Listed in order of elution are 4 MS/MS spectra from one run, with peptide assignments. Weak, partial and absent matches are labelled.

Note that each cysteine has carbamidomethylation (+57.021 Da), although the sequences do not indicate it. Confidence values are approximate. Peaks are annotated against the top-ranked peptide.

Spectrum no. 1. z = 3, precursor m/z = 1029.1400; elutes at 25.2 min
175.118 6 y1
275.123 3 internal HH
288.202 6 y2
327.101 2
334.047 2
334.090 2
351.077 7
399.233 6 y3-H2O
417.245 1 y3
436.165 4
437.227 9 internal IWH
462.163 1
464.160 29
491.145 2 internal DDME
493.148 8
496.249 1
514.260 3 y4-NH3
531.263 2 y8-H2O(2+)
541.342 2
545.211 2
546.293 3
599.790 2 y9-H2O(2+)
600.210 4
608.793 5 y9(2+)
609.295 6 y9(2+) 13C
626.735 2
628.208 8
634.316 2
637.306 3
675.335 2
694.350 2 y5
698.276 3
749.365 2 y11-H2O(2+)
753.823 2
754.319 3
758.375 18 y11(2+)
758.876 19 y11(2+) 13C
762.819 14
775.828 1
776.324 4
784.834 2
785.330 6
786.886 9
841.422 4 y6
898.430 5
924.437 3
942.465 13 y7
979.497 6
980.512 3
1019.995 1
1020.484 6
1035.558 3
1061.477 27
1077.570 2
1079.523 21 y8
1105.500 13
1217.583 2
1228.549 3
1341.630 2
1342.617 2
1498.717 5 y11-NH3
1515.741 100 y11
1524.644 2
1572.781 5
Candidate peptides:
#1 EHGIITN[Deamidated]WDDMEKIWHHTFYNELR	leaning, 80%
#2 EHGIITNWDDMEKIWHHTFYNELR via the M+1 peak	doubtful, 10%

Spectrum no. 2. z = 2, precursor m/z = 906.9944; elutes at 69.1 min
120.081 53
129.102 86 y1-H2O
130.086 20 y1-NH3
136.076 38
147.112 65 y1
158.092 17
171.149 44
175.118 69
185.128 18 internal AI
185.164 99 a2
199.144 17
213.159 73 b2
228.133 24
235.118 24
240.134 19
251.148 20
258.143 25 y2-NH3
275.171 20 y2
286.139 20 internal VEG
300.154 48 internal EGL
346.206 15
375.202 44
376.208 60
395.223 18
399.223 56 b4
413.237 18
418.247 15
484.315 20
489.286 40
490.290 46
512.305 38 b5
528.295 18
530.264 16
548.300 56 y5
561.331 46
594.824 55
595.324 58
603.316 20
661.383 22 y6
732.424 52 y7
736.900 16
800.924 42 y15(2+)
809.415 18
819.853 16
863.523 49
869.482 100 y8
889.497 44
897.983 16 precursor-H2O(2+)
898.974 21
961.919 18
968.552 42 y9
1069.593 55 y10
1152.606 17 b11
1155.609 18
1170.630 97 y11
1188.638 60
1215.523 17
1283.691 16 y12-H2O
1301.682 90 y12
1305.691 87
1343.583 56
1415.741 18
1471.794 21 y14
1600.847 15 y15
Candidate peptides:
#1 IVEGLMTTVHAITATQK	confident, 98%
Matched intensity: 49%
Cleavages seen: 13 of 16
Protein's organism: Homo sapiens

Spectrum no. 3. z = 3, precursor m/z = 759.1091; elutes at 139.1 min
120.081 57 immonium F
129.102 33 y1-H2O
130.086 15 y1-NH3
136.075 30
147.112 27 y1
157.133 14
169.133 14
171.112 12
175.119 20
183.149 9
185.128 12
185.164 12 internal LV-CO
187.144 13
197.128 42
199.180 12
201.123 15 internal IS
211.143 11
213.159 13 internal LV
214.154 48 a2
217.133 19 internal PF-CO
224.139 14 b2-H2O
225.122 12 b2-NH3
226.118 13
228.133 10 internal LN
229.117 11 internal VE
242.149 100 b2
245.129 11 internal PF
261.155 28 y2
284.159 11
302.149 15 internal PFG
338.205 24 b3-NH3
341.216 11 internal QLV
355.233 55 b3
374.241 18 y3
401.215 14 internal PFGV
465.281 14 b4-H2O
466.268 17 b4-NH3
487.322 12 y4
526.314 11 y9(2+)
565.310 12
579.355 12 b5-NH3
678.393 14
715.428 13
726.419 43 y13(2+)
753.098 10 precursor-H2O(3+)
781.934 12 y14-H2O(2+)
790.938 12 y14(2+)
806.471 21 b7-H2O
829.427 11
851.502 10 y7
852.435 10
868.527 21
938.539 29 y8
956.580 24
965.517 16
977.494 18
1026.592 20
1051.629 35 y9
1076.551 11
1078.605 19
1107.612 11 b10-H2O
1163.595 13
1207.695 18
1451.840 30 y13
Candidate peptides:
#1 QLLQLVEPFGVISNHLILNK	confident, 99%
Matched intensity: 66%
Cleavages seen: 11 of 19
Protein's organism: Homo sapiens

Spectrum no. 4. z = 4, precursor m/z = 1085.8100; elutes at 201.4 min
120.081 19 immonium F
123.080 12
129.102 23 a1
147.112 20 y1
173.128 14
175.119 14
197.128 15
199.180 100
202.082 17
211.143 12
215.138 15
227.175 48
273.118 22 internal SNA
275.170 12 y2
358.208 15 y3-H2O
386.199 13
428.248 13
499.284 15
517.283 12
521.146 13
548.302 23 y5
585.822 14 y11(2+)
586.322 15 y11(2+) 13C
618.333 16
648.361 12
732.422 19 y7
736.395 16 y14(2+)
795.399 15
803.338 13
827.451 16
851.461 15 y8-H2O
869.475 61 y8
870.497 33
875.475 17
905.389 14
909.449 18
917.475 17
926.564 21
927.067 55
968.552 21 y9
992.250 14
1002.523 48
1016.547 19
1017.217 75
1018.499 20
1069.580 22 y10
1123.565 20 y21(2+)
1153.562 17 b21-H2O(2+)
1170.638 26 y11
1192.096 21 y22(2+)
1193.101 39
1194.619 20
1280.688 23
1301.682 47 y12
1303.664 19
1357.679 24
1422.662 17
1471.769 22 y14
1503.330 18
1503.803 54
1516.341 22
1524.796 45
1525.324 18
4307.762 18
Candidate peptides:
#1 [Carbamyl]-ISNASCTTNCLAPLAKVIHDNFGIVEGLMTTVHAITATQK	fairly confident, 90%
Matched intensity: 31%
Cleavages seen: 12 of 39
Protein's organism: Homo sapiens

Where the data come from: Source organism: Homo sapiens. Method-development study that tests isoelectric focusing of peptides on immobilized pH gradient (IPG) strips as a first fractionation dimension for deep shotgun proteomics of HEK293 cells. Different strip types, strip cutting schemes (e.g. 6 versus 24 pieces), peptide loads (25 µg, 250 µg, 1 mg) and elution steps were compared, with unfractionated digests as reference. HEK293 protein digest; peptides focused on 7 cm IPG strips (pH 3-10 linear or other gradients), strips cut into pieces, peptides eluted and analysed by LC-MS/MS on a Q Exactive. Sample details: run type: fraction series; strain: HEK293; material: cells; dose: 1 mg peptide; fraction: 04. The method of fragmentation was HCD.